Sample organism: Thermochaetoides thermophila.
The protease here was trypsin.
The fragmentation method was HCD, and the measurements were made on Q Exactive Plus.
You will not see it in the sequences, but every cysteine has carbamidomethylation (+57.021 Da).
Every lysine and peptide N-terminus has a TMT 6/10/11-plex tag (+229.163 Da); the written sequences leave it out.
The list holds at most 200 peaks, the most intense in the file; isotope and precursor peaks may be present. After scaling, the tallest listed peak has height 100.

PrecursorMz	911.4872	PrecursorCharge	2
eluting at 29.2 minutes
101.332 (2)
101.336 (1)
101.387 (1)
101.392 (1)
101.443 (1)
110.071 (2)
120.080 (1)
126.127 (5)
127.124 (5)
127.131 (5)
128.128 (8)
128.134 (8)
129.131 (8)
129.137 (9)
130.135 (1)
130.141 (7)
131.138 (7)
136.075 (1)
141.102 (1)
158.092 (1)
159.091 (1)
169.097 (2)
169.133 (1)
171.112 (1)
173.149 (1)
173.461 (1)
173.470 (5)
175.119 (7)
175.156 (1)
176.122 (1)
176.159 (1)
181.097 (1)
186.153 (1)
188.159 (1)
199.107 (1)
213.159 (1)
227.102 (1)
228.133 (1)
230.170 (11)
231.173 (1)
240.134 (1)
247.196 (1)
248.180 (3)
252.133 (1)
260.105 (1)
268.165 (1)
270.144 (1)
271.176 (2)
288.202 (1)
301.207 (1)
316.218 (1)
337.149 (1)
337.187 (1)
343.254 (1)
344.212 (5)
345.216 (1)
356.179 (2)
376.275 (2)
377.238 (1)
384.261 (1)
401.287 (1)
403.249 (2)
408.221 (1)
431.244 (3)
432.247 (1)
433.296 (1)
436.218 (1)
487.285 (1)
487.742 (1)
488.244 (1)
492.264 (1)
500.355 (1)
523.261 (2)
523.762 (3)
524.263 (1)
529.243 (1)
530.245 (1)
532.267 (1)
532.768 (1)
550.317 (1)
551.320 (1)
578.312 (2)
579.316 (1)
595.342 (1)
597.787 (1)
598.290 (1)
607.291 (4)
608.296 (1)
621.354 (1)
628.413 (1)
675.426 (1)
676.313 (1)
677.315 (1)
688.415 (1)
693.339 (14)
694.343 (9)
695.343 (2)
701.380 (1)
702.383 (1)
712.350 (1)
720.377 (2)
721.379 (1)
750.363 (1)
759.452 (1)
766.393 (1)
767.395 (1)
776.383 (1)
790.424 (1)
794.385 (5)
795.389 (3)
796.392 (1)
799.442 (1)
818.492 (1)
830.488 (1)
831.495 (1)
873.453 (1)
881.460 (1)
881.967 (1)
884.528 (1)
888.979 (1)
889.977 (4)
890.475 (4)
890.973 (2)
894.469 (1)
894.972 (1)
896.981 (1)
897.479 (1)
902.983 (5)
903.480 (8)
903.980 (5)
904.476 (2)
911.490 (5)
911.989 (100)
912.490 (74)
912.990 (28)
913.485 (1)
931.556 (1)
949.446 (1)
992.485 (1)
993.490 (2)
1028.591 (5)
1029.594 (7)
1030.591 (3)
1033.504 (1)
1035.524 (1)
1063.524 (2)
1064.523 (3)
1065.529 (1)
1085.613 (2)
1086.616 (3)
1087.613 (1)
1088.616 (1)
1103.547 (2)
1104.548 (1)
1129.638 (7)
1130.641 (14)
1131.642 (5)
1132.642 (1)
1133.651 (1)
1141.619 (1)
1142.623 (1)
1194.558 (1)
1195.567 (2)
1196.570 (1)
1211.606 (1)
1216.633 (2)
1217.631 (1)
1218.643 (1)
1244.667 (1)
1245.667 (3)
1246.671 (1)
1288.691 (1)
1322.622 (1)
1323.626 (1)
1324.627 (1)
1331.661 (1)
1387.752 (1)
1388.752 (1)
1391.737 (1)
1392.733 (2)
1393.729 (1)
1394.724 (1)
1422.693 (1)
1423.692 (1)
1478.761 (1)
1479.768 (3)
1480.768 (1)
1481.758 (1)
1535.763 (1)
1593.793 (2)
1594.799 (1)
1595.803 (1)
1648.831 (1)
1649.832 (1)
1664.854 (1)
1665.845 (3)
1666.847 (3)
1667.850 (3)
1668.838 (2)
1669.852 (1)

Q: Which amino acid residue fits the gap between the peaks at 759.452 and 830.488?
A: The gap comes to 71.036. The residue that fits is alanine (A), residue mass 71.037.

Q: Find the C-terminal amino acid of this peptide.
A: Arginine, symbol R.

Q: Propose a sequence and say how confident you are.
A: NSFDTPTAMQVILR
Chance of being right: 0.99

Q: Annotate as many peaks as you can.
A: 120.080 imm. F, 126.127 tag reporter, 127.124 tag reporter, 127.131 tag reporter, 128.128 tag reporter, 128.134 tag reporter, 129.131 tag reporter, 129.137 tag reporter, 130.135 tag reporter, 130.141 tag reporter, 131.138 tag reporter, 158.092 y1-NH3, 175.119 y1, 176.122 y1 M+1, 230.170 intact tag, 231.173 intact tag M+1, 252.133 internal PTA-H2O, 270.144 internal PTA, 271.176 y2-NH3, 288.202 y2, 316.218 a1, 344.212 b1, 345.216 b1 M+1, 384.261 y3-NH3, 401.287 y3, 403.249 a2, 431.244 b2, 432.247 b2 M+1, 500.355 y4, 529.243 internal PTAMQ, 530.245 internal PTAMQ M+1, 550.317 a3, 551.320 a3 M+1, 578.312 b3, 579.316 b3 M+1, 628.413 y5, 676.313 b4-NH3, 677.315 b4-NH3 M+1, 693.339 b4, 694.343 b4 M+1, 695.343 b4 M+2, 759.452 y6, 766.393 a5, 776.383 b5-H2O, 794.385 b5, 795.389 b5 M+1, 796.392 b5 M+2, 830.488 y7, 902.983 parent-NH3²⁺, 903.480 parent-NH3²⁺ M+1, 903.980 parent-NH3²⁺ M+2, 904.476 parent-NH3²⁺ M+3, 911.490 parent²⁺, 992.485 b7, 993.490 b7 M+1, 1028.591 y9, 1035.524 a8, 1063.524 b8, 1129.638 y10, 1194.558 b9, 1244.667 y11, 1322.622 b10, 1323.626 b10 M+1, 1324.627 b10 M+2, 1391.737 y12, 1478.761 y13

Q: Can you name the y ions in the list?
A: y1, y2, y3, y4, y5, y6, y7, y9, y10, y11, y12 and y13.

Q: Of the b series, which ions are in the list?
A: b1, b2, b3, b4, b5, b7, b8, b9 and b10.